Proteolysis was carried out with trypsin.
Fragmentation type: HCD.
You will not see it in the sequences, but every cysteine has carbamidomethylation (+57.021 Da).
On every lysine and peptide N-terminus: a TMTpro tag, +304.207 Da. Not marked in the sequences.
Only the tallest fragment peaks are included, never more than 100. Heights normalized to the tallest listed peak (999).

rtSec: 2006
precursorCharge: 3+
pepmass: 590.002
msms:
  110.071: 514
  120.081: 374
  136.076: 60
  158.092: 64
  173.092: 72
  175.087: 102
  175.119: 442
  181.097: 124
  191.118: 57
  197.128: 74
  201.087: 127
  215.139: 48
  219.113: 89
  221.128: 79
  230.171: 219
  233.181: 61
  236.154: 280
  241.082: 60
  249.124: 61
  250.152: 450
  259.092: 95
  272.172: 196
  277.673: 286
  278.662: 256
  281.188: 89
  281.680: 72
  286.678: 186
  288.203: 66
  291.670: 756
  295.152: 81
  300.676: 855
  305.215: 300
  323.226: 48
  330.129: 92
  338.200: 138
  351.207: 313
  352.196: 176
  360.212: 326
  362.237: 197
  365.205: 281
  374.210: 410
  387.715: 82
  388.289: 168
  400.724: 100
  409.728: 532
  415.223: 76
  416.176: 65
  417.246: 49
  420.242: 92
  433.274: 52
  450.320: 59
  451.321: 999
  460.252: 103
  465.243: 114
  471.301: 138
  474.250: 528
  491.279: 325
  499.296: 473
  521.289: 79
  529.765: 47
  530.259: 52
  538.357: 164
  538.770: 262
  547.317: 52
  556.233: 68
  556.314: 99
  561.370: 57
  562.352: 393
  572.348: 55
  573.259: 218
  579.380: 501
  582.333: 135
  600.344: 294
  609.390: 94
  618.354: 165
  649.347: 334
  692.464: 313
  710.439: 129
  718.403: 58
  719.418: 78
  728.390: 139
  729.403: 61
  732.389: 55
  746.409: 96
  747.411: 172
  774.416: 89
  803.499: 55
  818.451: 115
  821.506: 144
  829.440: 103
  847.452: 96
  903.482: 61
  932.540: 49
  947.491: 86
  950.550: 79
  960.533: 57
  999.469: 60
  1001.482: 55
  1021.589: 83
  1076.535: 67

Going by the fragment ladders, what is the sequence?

The precursor has m/z 590.002 and charge 3+, which gives a neutral mass of 1766.984 Da.

The y series goes from the C-terminus, and its starting value is water plus a proton (19.018):
y1 451.321: +432.303 = K(+304.21)
y2 579.380: +128.059 = Q
y3 692.464: +113.084 = L/I
y4 821.506: +129.042 = E
y5 950.550: +129.044 = E
y6 1021.589: +71.039 = A
What is left from the last y ion to MH+: 746.40 = an unassigned stretch

b fragments, read from the N-terminus, starting with one proton (1.007):
b1 362.237: +361.230 = G with the terminal +304.21
b2 499.296: +137.059 = H
b3 600.344: +101.048 = T
b4 747.411: +147.067 = F
b5 818.451: +71.040 = A
b6 947.491: +129.040 = E
b7 1076.535: +129.044 = E
Difference between MH+ less water and the last b ion: 673.45 = an unassigned stretch

Assigned peptide GHTFAEELQK, theoretical mass 1766.981 Da. The steps do not tell L from I, so the letters chosen there are not shown by the ladders.

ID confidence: confident
Identified fragments: 451.321 is y1 | 579.380 is y2 | 692.464 is y3 | 821.506 is y4 | 950.550 is y5 | 1021.589 is y6 | 362.237 is b1 | 499.296 is b2 | 250.152 is b2++ | 600.344 is b3 | 300.676 is b3++ | 747.411 is b4 | 374.210 is b4++ | 818.451 is b5 | 409.728 is b5++ | 947.491 is b6 | 474.250 is b6++ | 1076.535 is b7 | 538.770 is b7++ | 561.370 is y2-H2O | 562.352 is y2-NH3 | 281.680 is y2-NH3++ | 803.499 is y4-H2O | 932.540 is y5-H2O | 582.333 is b3-H2O | 291.670 is b3-H2O++ | 729.403 is b4-H2O | 365.205 is b4-H2O++ | 400.724 is b5-H2O++ | 465.243 is b6-H2O++ | 529.765 is b7-H2O++ | 471.301 is a2 | 572.348 is a3 | 719.418 is a4 | 173.092 is int AE-CO | 191.118 is int FA-CO | 201.087 is int AE | 219.113 is int FA | 221.128 is int TF-CO | 241.082 is int EE-H2O | 249.124 is int TF | 259.092 is int EE | 330.129 is int AEE | 110.071 is H immonium | 120.081 is F immonium | 305.215 is cleaved tag